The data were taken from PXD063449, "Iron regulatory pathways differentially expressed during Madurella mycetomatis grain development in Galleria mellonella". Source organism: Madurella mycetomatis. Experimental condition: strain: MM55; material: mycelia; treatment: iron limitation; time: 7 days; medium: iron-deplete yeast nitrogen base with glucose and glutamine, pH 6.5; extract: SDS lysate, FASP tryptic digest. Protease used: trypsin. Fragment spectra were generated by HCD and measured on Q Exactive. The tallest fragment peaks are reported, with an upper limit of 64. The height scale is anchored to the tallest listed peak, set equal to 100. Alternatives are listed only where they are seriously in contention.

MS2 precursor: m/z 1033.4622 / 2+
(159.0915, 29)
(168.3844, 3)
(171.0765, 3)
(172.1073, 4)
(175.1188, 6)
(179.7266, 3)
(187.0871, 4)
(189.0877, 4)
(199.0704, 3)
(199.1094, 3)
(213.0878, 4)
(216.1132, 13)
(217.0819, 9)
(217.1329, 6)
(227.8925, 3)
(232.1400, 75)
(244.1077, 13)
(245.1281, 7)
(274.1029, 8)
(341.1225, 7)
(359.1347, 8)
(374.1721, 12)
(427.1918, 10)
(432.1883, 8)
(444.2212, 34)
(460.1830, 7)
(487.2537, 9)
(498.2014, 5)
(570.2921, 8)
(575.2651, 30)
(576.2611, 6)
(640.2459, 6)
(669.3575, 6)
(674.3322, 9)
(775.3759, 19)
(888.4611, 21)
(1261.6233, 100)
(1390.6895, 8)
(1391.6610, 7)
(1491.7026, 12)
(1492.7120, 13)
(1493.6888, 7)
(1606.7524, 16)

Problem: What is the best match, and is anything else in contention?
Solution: TDGWDTEPFELTVMPDGR
Reliability: 99%

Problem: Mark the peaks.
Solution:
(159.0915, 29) Imm-W
(168.3844, 3) unassigned
(171.0765, 3) unassigned
(172.1073, 4) unassigned
(175.1188, 6) y1
(179.7266, 3) unassigned
(187.0871, 4) unassigned
(189.0877, 4) a2
(199.0704, 3) b2-H2O
(199.1094, 3) unassigned
(213.0878, 4) internal PD
(216.1132, 13) internal GW-CO
(217.0819, 9) b2
(217.1329, 6) internal PF-CO
(227.8925, 3) unassigned
(232.1400, 75) y2
(244.1077, 13) internal GW
(245.1281, 7) internal PF
(274.1029, 8) b3
(341.1225, 7) unassigned
(359.1347, 8) internal DGW
(374.1721, 12) internal EPF
(427.1918, 10) y4-NH3
(432.1883, 8) a4
(444.2212, 34) y4
(460.1830, 7) b4
(487.2537, 9) internal PFEL
(498.2014, 5) unassigned
(570.2921, 8) unassigned
(575.2651, 30) y5
(576.2611, 6) unassigned
(640.2459, 6) unassigned
(669.3575, 6) unassigned
(674.3322, 9) y6
(775.3759, 19) y7
(888.4611, 21) y8
(1261.6233, 100) y11
(1390.6895, 8) unassigned
(1391.6610, 7) unassigned
(1491.7026, 12) y13
(1492.7120, 13) y13+i
(1493.6888, 7) unassigned
(1606.7524, 16) y14